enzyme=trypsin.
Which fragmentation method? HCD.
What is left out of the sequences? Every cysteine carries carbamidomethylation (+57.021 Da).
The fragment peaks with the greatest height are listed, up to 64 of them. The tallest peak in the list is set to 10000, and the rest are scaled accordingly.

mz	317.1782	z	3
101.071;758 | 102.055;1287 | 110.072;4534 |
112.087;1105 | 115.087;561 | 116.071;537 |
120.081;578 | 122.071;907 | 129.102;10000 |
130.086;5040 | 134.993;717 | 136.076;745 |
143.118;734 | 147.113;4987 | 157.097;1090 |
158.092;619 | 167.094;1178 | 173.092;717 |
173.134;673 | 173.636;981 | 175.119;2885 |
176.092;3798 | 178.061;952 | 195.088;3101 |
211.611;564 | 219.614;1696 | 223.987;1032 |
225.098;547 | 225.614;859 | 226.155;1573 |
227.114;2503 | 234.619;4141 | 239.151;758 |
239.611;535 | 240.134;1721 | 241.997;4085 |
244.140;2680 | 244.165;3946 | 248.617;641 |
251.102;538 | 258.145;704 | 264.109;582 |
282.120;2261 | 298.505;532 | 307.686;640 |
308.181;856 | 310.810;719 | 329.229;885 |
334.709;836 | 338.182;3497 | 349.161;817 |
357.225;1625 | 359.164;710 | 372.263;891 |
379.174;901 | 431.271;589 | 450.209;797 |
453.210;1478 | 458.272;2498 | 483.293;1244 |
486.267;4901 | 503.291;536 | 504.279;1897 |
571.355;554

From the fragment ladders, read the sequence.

In neutral form, the 3+ precursor at m/z 317.1782 has a mass of 948.513 Da.

Reading from the C-terminal end, the y series starts at water plus a proton (19.018):
y1 147.113: +128.095 = K
y2 244.165: +97.052 = P
y3 372.263: +128.098 = K
y5 571.355: +199.092 = a gap consistent with A + Q
Intact peptide (MH+) less the final y ion: 378.17 = a gap that this step does not resolve

b ladder as read from the N-terminus, with a proton (1.007) as the base:
b2 195.088: +194.081 = a gap consistent with G + H
b3 282.120: +87.032 = S
b4 379.174: +97.054 = P
b5 450.209: +71.035 = A

Joining the ladders at b 450.209 and y 372.263: 128.06 = Q

The steps fix <gap 194.081>SPAQKPK, where a mass stands for residues that they leave open.

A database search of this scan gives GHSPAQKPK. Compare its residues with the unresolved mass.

GH accounts for the 194.081 gap (calc. 194.080).
Its calculated mass is 948.514 Da, and the precursor gives 948.513.

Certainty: 0.99
Identified fragments:
101.071 imm(Q)
110.072 imm(H)
129.102 y1-H2O
130.086 y1-NH3
147.113 y1
167.094 a2
195.088 b2
226.155 y2-H2O
244.165 y2
264.109 b3-H2O
282.120 b3
334.709 y6++
372.263 y3
379.174 b4
450.209 b5
483.293 y4-NH3
571.355 y5